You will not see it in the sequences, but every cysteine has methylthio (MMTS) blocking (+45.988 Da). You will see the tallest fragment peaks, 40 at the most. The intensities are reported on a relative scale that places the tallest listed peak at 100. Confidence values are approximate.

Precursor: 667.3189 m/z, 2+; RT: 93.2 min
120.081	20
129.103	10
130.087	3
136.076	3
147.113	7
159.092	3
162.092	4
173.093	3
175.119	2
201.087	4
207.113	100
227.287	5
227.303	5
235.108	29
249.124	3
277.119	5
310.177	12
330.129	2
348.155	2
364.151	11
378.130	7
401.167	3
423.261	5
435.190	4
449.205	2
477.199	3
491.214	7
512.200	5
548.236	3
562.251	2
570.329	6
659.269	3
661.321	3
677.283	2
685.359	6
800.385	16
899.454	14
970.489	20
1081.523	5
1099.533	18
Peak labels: y1+ = 147.113 | y2+ = 310.177 | y3+ = 423.261 | y4+ = 570.329 | y5+ = 685.359 | y6+ = 800.385 | y7+ = 899.454 | y8+ = 970.489 | y9+ = 1099.533 | b2+ = 235.108 | b3+ = 364.151 | b4+ = 435.190 | y1-H2O+ = 129.103 | y1-NH3+ = 130.087 | y9-H2O+ = 1081.523 | a2+ = 207.113 | internal EA-CO = 173.093 | internal EA = 201.087 | internal FE-CO = 249.124 | internal FE = 277.119 | internal VDD = 330.129 | internal FEA = 348.155 | internal DDF = 378.130 | internal AVDD = 401.167 | internal VDDF = 477.199 | internal DDFL = 491.214 | immonium F = 120.081 | immonium Y = 136.076
Best candidate: SFEAVDDFLYK 0.99
PTMs: none
Calculated mass: 1332.6238 Da
Explained intensity: 90%
Cleavages seen: 9 of 10
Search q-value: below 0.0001
Neutral mass: 1332.623 Da
Cleavage: one end was not made by the enzyme
Order taken from the database: S1-F2

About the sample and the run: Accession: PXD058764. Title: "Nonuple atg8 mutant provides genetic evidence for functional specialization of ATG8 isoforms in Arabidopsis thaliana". The sample is from Arabidopsis thaliana. The protease here was trypsin. These are HCD spectra acquired on Orbitrap Exploris 480.